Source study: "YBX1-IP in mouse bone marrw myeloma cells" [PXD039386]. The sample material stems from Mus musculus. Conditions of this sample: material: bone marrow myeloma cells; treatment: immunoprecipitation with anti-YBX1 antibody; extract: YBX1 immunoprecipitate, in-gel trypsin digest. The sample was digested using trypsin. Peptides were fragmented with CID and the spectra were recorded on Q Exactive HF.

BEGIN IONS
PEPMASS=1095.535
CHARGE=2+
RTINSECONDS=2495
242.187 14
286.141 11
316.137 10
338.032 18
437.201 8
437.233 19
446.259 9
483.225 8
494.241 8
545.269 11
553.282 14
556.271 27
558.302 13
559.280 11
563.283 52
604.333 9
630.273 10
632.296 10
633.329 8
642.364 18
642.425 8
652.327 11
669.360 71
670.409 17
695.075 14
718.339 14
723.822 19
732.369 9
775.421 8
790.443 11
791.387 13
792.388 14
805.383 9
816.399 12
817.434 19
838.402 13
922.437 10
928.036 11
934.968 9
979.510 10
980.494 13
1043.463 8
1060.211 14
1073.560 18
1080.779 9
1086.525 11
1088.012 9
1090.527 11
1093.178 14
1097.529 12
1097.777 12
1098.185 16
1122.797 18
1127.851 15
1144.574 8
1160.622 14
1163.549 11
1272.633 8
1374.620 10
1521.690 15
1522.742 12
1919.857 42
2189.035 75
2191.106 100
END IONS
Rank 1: (cam)-VINDGLFYYEQDLWTEK
How sure: 0.35
Observed mass: 2189.055 Da
Peak assignments:
242.187,a2
286.141,internal-DGL
545.269,y4-H2O
556.271,b5
563.283,y4
652.327,b6-NH3
669.360,b6
791.387,y6
1086.525,parent-H2O++
1374.620,y10
1521.690,y11